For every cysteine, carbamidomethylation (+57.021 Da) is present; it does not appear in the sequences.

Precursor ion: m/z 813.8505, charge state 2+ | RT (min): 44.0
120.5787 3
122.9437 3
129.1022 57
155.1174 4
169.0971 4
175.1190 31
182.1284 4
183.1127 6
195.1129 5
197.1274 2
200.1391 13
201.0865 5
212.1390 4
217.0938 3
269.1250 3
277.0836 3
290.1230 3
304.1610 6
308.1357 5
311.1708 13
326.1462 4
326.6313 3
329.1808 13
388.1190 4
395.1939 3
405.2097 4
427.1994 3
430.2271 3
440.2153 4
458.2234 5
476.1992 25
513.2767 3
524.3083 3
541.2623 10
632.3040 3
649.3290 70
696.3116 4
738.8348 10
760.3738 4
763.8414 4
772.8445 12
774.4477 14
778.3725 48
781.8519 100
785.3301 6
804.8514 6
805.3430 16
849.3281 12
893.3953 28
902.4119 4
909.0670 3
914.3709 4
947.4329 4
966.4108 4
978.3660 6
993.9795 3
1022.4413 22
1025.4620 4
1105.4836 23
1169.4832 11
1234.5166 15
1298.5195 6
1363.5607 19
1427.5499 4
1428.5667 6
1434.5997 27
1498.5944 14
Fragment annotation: y(1) +R at 175.1190 | y(2) +E at 304.1610 | y(3) +T at 405.2097 | y(5) +PF at 649.3290 | y(6) +E at 778.3725 | y(7) +D at 893.3953 | y(8) +E at 1022.4413 | y(9) +M[+15.9949] at 1169.4832 | y(10) +E at 1298.5195 | y(11) +E at 1427.5499 | y(12) +A at 1498.5944 | b(2) +KA at 200.1391 | b(3) +E at 329.1808 | b(4) +E at 458.2234 | b(7) +M[+15.9949]ED at 849.3281 | b(8) +E at 978.3660 | y(5)-NH3 at 632.3040 | y(9)-CH4SO at 1105.4836 | y(10)-CH4SO at 1234.5166 | y(11)-CH4SO at 1363.5607 | y(12)-CH4SO at 1434.5997 | b(2)-H2O at 182.1284 | b(2)-NH3 at 183.1127 | b(3)-H2O at 311.1708 | b(4)-H2O at 440.2153 | b(5)-CH4SO at 541.2623 | b(7)-CH4SO at 785.3301 | b(8)-CH4SO at 914.3709 | a(4) at 430.2271 | precursor-CH4SO++ at 781.8519 | precursor-H2O++ at 804.8514 | precursor-NH3++ at 805.3430 | internal AE at 201.0865 | internal EM[+15.9949] at 277.0836
Candidate: KAEEM[+15.9949]EDEPFTER
Match probability: 0.99
Mods: oxidation on M5; Chemical formula: C67H103N17O28S; Theoretical neutral mass: 1625.6879 Da; Precursor mass error: -0.9 ppm; Intensity explained: 72%; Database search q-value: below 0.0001; Measured neutral mass: 1625.686 Da

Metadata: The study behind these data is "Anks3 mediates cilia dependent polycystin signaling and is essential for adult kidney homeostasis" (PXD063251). The specimen is from Mus musculus. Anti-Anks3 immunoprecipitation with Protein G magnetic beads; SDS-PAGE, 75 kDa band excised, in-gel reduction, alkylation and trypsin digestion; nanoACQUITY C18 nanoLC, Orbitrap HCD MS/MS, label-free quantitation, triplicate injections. Sample conditions: strain: Pkd1 flox/flox; Pax8rtTA; TetOCre; material: primary kidney cell culture; extract: anti-Anks3 immunoprecipitate, 75 kDa gel band. Digested with trypsin. Spectra from Q Exactive Plus.